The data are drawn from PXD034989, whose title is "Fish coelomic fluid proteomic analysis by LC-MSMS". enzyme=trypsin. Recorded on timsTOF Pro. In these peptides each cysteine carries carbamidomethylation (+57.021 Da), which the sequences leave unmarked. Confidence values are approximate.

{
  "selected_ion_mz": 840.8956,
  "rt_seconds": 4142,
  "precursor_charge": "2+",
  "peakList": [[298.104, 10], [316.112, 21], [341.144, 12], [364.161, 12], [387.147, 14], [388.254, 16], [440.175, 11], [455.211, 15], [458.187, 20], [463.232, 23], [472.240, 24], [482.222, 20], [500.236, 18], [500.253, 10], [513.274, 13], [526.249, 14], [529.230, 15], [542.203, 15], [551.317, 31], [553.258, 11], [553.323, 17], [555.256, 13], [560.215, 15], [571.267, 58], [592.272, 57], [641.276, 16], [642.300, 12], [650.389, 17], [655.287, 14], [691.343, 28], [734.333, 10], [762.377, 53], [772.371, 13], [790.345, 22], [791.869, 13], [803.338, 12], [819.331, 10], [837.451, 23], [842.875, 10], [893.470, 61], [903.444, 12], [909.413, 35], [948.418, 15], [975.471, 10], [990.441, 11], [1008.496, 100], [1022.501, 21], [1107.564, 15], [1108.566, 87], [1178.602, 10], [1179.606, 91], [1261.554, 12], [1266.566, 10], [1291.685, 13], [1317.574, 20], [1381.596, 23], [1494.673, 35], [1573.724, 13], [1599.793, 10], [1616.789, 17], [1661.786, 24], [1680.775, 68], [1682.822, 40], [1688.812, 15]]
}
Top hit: VSIDDELM[+15.9949]AVEVCGK
Probability: 99%
Mods: oxidation on M8
Formula: C69H117N17O27S2
Calculated monoisotopic mass: 1679.7746 Da
Precursor mass error: +1.2 ppm
Intensity explained: 28%
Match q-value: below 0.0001
Observed mass: 1679.777 Da
Order not shown by the fragments: V1-S2, D5-E6, C13-K15
Fragment ions:
364.161,y3
455.211,y8²⁺
463.232,y4
592.272,y5
641.276,b6-H2O
691.343,y6
762.377,y7
772.371,b7
909.413,y8
990.441,b9
1022.501,y9
1266.566,y11
1381.596,y12
1494.673,y13
1680.775,precursor
Apparently also in the isolation window: EADALAVDGGEVYIAGK [z=2] - b3 316.112, b4 387.147, y4 388.254, b5 500.236, y5 551.317, b6 571.267, y6 650.389, y9 893.470, y10 1008.496, y11 1107.564, y12 1178.602, y13 1291.685